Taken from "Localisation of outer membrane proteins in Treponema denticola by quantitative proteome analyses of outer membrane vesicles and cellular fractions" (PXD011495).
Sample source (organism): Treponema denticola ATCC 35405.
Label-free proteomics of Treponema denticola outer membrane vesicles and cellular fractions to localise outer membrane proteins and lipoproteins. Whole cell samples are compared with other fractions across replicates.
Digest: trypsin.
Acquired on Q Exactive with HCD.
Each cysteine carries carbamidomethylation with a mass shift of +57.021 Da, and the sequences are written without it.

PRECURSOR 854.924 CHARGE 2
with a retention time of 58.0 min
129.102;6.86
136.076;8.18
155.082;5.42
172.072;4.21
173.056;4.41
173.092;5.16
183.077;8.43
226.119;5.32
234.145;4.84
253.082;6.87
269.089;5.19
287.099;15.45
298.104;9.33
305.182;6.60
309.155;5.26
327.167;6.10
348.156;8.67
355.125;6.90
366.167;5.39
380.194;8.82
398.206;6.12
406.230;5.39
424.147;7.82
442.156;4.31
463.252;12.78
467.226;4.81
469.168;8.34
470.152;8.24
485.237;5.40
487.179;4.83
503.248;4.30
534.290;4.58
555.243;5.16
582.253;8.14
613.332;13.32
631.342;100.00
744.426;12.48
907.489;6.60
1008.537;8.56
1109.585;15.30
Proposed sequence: EAN(deam)GNITTYIPAGTASK, probability 95%
Molecular formula: C73H117N19O28; Intensity explained: 85%; Bonds covered: 11 of 16; Protein: Outer membrane protein beta-barrel domain-containing protein (TDE_2508, Q73JV3); Residues: 99-115; Organism: Treponema denticola; Order not fixed by the main ion series: E1-N5, S16-K17
Fragment assignments: [(129.102, "y1-H2O"), (136.076, "imm. Y"), (172.072, "internal-GN"), (173.056, "internal-N(deam)G"), (173.092, "a2"), (183.077, "b2-H2O"), (226.119, "internal-PAG"), (234.145, "y2"), (287.099, "internal-N(deam)GN"), (298.104, "b3-H2O"), (305.182, "y3"), (327.167, "internal-PAGT"), (348.156, "internal-TTY-H2O"), (355.125, "b4-H2O"), (366.167, "internal-TTY"), (398.206, "internal-PAGTA"), (406.230, "y4"), (463.252, "y5"), (469.168, "b5-H2O"), (470.152, "b5-NH3"), (485.237, "internal-PAGTAS"), (487.179, "b5"), (534.290, "y6"), (582.253, "b6-H2O"), (613.332, "y7-H2O"), (631.342, "y7"), (744.426, "y8"), (907.489, "y9"), (1008.537, "y10"), (1109.585, "y11")]